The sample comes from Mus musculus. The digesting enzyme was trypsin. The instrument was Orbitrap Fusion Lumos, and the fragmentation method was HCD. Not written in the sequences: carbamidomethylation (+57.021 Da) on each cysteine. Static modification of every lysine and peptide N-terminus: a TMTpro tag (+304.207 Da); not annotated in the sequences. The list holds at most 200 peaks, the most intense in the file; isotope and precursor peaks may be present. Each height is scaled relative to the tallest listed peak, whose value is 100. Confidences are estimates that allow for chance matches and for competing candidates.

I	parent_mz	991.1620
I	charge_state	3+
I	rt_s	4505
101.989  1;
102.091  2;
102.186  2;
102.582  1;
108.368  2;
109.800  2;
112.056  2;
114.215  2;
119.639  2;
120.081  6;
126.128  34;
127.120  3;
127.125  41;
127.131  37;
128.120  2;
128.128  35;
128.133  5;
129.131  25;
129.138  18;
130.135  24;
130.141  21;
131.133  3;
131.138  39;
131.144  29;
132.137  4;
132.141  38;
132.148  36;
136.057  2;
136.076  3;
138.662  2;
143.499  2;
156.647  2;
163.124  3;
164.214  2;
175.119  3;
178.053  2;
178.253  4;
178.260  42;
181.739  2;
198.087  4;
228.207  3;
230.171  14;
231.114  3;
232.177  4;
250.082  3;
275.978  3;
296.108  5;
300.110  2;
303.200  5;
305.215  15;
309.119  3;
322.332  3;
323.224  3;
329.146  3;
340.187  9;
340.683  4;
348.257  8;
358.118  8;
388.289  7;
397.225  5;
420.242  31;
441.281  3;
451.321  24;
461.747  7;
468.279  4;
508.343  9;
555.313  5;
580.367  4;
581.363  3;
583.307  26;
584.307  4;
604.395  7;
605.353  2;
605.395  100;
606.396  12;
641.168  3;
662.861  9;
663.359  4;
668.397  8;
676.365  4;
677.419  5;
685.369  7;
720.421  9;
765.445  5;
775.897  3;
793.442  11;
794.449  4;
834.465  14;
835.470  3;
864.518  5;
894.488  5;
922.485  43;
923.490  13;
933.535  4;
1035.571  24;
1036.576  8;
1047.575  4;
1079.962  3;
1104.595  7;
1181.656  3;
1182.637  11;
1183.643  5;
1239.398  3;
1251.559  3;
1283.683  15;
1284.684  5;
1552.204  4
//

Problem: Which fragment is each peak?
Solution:
y1+ +K: 451.321
y2+ +G: 508.343
y3+ +P: 605.395
y3++: 303.200
y4+ +D: 720.421
y5+ +N: 834.465
y6+ +V: 933.535
y7+ +N: 1047.575
y8+ +G: 1104.595
b1+ +D: 420.242
b2+ +Y: 583.307
b4+ +PL: 793.442
b5+ +E: 922.485
b6+ +L: 1035.571
b7+ +F: 1182.637
a2+: 555.313
a4+: 765.445
a5+: 894.488
int VND: 329.146
int PLE: 340.187
imm(F): 120.081
imm(Y): 136.076
cleaved tag: 305.215
reporter ion: 126.128
reporter ion: 127.120
reporter ion: 127.125
reporter ion: 127.131
reporter ion: 128.128
reporter ion: 128.133
reporter ion: 129.131
reporter ion: 129.138
reporter ion: 130.135
reporter ion: 130.141
reporter ion: 131.133
reporter ion: 131.138
reporter ion: 131.144
reporter ion: 132.137
reporter ion: 132.141
reporter ion: 132.148
b2+ iso1: 584.307
y3+ iso1: 606.396
b4+ iso1: 794.449
y5+ iso1: 835.470
b5+ iso1: 923.490
b6+ iso1: 1036.576
b7+ iso1: 1183.643

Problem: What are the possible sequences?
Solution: DYPLELFM(+15.99)SQCYGNVNDPGK
Probability: 90%

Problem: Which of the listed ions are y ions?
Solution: y1, y2, y3, y4, y5, y6, y7 and y8.